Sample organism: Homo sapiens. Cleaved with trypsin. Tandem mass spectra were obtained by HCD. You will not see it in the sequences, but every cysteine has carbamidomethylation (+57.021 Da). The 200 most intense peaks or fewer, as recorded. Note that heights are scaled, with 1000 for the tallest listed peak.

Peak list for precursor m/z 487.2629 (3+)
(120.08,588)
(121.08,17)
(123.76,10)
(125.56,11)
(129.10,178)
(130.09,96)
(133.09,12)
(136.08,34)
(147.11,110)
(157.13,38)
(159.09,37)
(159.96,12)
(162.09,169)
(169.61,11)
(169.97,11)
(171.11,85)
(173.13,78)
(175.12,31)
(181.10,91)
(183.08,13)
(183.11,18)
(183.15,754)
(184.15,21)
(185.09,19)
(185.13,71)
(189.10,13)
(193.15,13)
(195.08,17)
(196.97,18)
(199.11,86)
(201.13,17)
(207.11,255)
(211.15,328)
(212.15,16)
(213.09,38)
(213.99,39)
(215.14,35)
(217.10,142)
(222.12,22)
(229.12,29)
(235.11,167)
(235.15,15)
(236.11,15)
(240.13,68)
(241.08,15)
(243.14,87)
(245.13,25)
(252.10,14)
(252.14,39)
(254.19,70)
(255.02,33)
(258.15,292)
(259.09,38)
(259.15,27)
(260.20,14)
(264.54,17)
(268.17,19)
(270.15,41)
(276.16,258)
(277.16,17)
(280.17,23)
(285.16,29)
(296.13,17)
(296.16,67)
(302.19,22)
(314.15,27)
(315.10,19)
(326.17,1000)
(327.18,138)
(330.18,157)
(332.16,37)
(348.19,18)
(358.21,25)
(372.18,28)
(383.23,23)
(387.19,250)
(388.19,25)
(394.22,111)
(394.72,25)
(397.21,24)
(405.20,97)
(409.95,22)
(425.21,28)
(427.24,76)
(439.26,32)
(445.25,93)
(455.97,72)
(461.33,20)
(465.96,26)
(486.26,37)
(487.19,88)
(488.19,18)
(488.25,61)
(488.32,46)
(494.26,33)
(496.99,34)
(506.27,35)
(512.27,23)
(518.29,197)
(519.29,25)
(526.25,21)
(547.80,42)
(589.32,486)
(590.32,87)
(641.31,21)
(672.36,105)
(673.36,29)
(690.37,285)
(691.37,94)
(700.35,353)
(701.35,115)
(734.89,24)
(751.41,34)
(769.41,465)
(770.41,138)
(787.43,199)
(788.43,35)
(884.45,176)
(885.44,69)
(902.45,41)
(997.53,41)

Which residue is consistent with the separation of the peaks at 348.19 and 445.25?
They sit 97.06 apart, and that matches proline (P) (residue mass 97.05).

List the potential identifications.
FSIPLDPTALEEK
Confidence: 0.99

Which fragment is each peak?
internal PLD = 326.17 | internal IP-28 = 183.15 | imm. F = 120.08 | y_5 = 589.32 | y_7-18 = 769.41 | internal IP = 211.15 | y_2-18 = 258.15 | y_6 = 690.37 | y_2 = 276.16 | a_2 = 207.11 | y_3-18 = 387.19 | y_7 = 787.43 | y_4 = 518.29 | y_1-18 = 129.10 | y_8-18 = 884.45 | b_2 = 235.11 | b_3-18 = 330.18 | b_2-18 = 217.10 | internal PLD iso1 = 327.18 | y_7-18 iso1 = 770.41 | y_7^2+ = 394.22 | y_1 = 147.11 | y_6-18 = 672.36 | y_3 = 405.20 | y_1-17 = 130.09 | b_4 = 445.25 | internal PT-18 = 181.10 | internal LE = 243.14 | y_5 iso1 = 590.32 | internal PT = 199.11 | internal PT-28 = 171.11 | internal SI-28 = 173.13 | b_4-18 = 427.24 | internal AL = 185.13 | y_10-18^2+ = 547.80 | y_9-18 = 997.53 | internal PTA = 270.15 | y_8 = 902.45 | internal PTA-18 = 252.14 | internal DP = 213.09 | internal EE = 259.09 | internal AL-28 = 157.13 | y_7 iso1 = 788.43 | internal LE-28 = 215.14 | internal IPLD = 439.26 | y_6-18 iso1 = 673.36 | internal LD = 229.12 | internal LEE = 372.18 | y_2-18 iso1 = 259.15 | y_4 iso1 = 519.29 | y_7^2+ iso1 = 394.72 | y_3-18 iso1 = 388.19 | internal PTALE = 512.27 | internal IP-28 iso1 = 184.15 | internal DP-28 = 185.09 | internal SI-18 = 183.11 | b_3 = 348.19 | imm. F iso1 = 121.08 | internal SI = 201.13 | y_2 iso1 = 277.16 | internal IP iso1 = 212.15 | internal EE-18 = 241.08 | b_2 iso1 = 236.11

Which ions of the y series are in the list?
y1, y2, y3, y4, y5, y6, y7 and y8.

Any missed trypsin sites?
No site was missed.

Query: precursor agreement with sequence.
Since the calculated m/z is 487.2608, the error works out to +4.3 ppm.